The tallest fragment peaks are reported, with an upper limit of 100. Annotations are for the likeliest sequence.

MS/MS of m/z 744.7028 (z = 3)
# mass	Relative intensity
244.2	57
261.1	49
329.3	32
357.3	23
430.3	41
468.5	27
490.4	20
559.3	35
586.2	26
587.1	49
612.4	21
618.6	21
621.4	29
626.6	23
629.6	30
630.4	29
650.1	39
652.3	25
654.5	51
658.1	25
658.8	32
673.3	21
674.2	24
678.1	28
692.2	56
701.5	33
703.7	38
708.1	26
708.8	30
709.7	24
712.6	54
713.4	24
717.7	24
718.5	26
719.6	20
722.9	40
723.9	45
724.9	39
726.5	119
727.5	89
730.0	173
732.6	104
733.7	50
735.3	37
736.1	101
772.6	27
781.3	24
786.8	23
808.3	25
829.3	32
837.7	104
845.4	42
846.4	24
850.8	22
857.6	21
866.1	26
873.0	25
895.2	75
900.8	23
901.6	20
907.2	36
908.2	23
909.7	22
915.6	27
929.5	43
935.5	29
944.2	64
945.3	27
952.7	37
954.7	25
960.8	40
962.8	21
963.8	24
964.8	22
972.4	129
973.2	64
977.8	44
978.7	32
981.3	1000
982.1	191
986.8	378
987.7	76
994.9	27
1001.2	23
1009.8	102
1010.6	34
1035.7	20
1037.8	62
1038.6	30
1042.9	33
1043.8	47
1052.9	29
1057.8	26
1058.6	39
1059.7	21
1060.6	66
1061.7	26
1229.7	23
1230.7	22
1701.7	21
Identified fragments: 261.1 y2, 732.6 y6, 845.4 y7, 1060.6 y9, 837.7 y14++, 981.3 y17++, 329.3 b3, 559.3 b5, 929.5 b8, 986.8 b17++, 972.4 y17-H2O++ or y17-NH3++, 733.7 y6 isotope, 846.4 y7 isotope, 1061.7 y9 isotope
Assignment: (cam)-TLGDDIKEKDSQLNEIDNK
Chance of being right: 0.85
Modified residues: carbamidomethylation on the N-terminus
Monoisotopic mass: 2231.0917 Da
Mass error: -2.3 ppm
Matched intensity: 38%
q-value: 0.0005
Source protein: Serine--tRNA ligase (serS, A6QD48)
Protein's organism: Staphylococcus aureus
Residues whose order the peaks leave open: T1-L2, I6-E8, K9-D10, S11-Q12, N14-D17, N18-K19

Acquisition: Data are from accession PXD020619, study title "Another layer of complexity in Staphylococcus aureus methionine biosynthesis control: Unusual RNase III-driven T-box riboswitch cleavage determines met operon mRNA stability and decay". Origin (species): Staphylococcus aureus subsp. aureus str. Newman. The sample: strain: Newman; material: cells; medium: chemically defined medium without methionine; treatment: methionine addition after methionine deprivation; dose: 10 mM methionine; time: 60 min after methionine addition; method: Orbitrap Elite, label-free. Proteolytic enzyme: trypsin. Fragmented using CID. Expect fragment mass errors of up to 0.5 m/z.